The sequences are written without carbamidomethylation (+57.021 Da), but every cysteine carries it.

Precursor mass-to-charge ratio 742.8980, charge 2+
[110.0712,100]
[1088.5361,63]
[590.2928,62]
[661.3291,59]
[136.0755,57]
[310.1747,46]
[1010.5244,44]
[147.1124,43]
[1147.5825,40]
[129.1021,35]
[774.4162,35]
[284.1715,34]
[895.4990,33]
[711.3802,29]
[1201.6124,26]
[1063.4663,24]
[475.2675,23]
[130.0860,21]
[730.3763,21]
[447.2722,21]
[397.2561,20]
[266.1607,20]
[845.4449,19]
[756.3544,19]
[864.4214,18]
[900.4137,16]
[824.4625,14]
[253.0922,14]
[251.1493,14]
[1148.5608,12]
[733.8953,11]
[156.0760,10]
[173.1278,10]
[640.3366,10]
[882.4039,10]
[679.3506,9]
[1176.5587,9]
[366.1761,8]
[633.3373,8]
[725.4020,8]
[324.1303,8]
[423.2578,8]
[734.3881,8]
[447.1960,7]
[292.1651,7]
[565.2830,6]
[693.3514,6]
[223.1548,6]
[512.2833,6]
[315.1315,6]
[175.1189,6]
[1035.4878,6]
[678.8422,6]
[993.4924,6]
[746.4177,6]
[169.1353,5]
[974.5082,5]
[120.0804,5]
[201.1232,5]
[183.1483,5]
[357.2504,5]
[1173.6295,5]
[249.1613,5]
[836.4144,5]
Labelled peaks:
- y(1) +K, 147.1124
- y(2) +H, 284.1715
- y(3) +L, 397.2561
- y(4) +D, 512.2833
- y(5) +Q, 640.3366
- y(6) +A, 711.3802
- y(7) +L, 824.4625
- y(8) +A, 895.4990
- y(9) +D, 1010.5244
- y(10) +H, 1147.5825
- b(4), 475.2675
- b(5) +D, 590.2928
- b(6) +A, 661.3291
- b(7) +L, 774.4162
- b(8) +A, 845.4449
- b(10) +QD, 1088.5361
- b(11) +L, 1201.6124
- y(1)-H2O, 129.1021
- y(1)-NH3, 130.0860
- y(2)-H2O, 266.1607
- y(9)-NH3, 993.4924
- a(4), 447.2722
- a(6), 633.3373
- a(7), 746.4177
- a(11), 1173.6295
- parent-H2O++, 733.8953
- parent-NH3++, 734.3881
- int LH-CO, 223.1548
- int LH, 251.1493
- int HD, 253.0922
- int AQD, 315.1315
- int HDA, 324.1303
- int LHD, 366.1761
- imm H, 110.0712
Possible identities:
#1 (pyro)-QLLHDALAQDLHK | very strong, 99%
Calculated mass: 1483.7783 Da
Explained intensity: 70%
Residues the ladder does not order: Q1-L3

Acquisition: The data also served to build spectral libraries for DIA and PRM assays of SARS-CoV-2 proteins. Peptides were produced with trypsin as the protease. Acquired on Orbitrap Fusion Lumos.